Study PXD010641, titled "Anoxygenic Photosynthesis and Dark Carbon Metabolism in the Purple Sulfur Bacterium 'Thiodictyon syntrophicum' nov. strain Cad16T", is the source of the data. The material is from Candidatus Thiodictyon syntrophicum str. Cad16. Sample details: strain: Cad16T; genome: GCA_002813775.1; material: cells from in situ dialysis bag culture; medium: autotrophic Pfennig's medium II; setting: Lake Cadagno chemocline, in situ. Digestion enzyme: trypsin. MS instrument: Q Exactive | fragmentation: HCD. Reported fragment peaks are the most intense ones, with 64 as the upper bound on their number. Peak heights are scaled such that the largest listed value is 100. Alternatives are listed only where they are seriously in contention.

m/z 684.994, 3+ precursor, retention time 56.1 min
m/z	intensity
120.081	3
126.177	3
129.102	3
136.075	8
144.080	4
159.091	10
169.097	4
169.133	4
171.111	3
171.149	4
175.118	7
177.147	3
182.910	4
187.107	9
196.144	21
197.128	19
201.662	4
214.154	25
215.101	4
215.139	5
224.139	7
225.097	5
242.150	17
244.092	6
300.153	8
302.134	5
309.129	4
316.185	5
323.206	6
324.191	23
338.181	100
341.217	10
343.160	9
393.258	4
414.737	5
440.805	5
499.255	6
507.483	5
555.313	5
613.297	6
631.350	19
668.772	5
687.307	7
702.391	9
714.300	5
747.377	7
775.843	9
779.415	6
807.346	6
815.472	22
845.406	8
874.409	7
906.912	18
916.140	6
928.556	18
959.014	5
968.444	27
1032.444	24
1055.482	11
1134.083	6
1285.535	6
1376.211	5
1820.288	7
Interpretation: QLVVWGNHSPTM(ox)YADYR 99%
PTMs: oxidation on M12
Elemental formula: C92H133N25O27S
Explained intensity: 49%
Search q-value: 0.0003
Protein: Malate dehydrogenase (mdh, A0A2K8U6U5)
Precursor neutral mass: 2051.960 Da
Order taken from the database: Q1-L2, G6-S9, P10-M12, Y13-D15
Ion assignments:
  338.18 y2
  968.44 y8-CH4SO
  214.15 a2
  1032.44 y8
  324.19 b3-NH3
  242.15 b2
  1055.48 y9-CH4SO
  341.22 b3
  159.09 W immonium
  136.08 Y immonium
  175.12 y1
  224.14 b2-H2O
  687.31 y5
  323.21 b3-H2O
  807.35 y13 2+
  779.42 b7-H2O
  714.30 y12 2+
  225.10 internal HS
  309.13 internal GNH